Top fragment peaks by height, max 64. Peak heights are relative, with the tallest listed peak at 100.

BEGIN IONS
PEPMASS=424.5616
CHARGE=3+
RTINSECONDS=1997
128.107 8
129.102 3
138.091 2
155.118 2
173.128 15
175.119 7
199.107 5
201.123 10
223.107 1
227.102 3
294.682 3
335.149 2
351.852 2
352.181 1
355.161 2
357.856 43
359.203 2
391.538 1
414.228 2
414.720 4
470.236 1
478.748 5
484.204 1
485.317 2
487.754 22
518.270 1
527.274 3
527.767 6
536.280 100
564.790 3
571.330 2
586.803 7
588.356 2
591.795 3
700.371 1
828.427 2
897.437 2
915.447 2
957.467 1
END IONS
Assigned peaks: 175.119 is y1, 588.356 is y5, 294.682 is y5++, 359.203 is y6++, 487.754 is y8++, 536.280 is y9++, 357.856 is y9+++, 586.803 is y10++, 391.538 is y10+++, 201.123 is b2, 571.330 is y5-NH3, 700.371 is y6-NH3, 828.427 is y7-NH3, 414.228 is y7-H2O++, 414.720 is y7-NH3++, 957.467 is y8-NH3, 478.748 is y8-H2O++, 527.274 is y9-H2O++, 527.767 is y9-NH3++, 173.128 is a2, 199.107 is int. TP, 227.102 is int. PE, 355.161 is int. PEQ, 484.204 is int. PEQE
Candidates:
* VTPEQESAVRR (99%)
Modifications: none
Molecular formula: C52H90N18O19
Calculated mass: 1270.6630 Da
Error: +0.0 ppm
Backbone bonds with an ion: 6 of 10
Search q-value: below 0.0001
Protein: Translation initiation factor IF-2 (CLOSTASPAR_03904, C0D3R3)
Residues: 36-46
Observed mass: 1270.663 Da

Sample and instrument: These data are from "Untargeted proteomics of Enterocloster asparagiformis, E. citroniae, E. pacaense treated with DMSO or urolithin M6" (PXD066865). Sample conditions: material: cell lysate; treatment: vehicle (DMSO); time: 4 h. Digestion enzyme: trypsin. Instrument = Orbitrap Fusion.